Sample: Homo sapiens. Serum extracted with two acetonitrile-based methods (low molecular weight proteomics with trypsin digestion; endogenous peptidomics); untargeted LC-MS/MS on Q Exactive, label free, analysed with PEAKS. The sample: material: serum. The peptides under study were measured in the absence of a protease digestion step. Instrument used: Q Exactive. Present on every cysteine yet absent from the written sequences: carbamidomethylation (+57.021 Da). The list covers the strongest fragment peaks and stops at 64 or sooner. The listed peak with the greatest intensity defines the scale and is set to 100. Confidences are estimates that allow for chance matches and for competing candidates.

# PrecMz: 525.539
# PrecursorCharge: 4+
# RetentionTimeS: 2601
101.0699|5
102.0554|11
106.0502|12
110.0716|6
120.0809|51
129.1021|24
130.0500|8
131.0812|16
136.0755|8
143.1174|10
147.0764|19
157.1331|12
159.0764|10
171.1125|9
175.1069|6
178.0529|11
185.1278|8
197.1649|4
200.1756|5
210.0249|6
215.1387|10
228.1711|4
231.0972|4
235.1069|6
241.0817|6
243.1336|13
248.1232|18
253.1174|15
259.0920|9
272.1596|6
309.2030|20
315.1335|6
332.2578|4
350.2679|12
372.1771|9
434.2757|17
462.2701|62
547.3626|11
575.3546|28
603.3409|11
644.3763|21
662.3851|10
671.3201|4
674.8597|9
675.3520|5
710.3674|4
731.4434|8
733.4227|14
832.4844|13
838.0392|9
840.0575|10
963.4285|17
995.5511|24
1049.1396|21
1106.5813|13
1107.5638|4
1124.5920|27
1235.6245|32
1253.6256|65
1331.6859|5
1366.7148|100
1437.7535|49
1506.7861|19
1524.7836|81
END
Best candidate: KVSFLSALEEYTKKLNTQ
Confidence: 0.99
Close rivals: nothing close
Modified residues: none
Intensity explained: 80%
Bonds covered: 13 of 17
From protein: Apolipoprotein A-I (APOA1, P02647)
Residues: 250-267
Precursor neutral mass: 2098.127 Da
Order taken from the database: K1-V2, S3-F4, K14-N16
Peak assignments: 147.0764 y1+ | 248.1232 y2+ | 603.3409 y5+ | 731.4434 y6+ | 832.4844 y7+ | 995.5511 y8+ | 1124.5920 y9+ | 1253.6256 y10+ | 1366.7148 y11+ | 1437.7535 y12+ | 1524.7836 y13+ | 228.1711 b2+ | 462.2701 b4+ | 575.3546 b5+ | 662.3851 b6+ | 733.4227 b7+ | 130.0500 y1-NH3+ | 231.0972 y2-NH3+ | 1106.5813 y9-H2O+ | 1107.5638 y9-NH3+ | 1235.6245 y10-H2O+ | 674.8597 y11-H2O++ | 675.3520 y11-NH3++ | 710.3674 y12-H2O++ | 1506.7861 y13-H2O+ | 644.3763 b6-H2O+ | 200.1756 a2+ | 434.2757 a4+ | 547.3626 a5+ | 131.0812 SA-CO internal | 157.1331 AL-CO internal | 159.0764 SA internal | 185.1278 AL internal | 215.1387 LE-CO internal | 235.1069 SF internal | 241.0817 EE-H2O internal | 243.1336 LE internal | 259.0920 EE internal | 272.1596 LSA internal | 372.1771 LEE internal | 101.0699 Q immonium | 102.0554 E immonium | 120.0809 F immonium | 136.0755 Y immonium